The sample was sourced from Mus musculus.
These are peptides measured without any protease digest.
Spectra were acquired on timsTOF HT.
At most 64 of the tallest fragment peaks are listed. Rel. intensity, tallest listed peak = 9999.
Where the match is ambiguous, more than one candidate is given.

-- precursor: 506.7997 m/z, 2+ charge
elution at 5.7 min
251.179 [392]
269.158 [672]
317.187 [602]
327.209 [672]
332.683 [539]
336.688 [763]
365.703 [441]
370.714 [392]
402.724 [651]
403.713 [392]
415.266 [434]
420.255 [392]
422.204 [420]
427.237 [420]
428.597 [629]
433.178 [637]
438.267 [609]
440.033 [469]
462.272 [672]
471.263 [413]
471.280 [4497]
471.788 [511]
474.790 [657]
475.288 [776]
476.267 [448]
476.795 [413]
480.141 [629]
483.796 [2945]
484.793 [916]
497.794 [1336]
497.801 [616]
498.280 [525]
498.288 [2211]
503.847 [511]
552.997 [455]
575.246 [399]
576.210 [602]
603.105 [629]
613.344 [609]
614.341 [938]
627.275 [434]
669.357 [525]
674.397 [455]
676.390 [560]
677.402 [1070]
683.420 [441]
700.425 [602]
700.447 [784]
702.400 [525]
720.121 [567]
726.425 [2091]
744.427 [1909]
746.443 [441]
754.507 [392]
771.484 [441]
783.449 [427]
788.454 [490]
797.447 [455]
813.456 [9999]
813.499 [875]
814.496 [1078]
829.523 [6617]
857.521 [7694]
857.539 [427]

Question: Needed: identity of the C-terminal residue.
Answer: H, that is, histidine.

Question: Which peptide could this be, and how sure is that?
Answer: AKSIRSTLH
Est. probability: 99%

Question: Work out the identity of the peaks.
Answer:
269.158 y2
420.255 b8-H2O^2+
462.272 y8-H2O^2+
471.280 y8^2+
497.794 precursor-H2O^2+
498.288 precursor-NH3^2+
613.344 y5
726.425 y6
744.427 b7
813.456 y7
829.523 a8
857.521 b8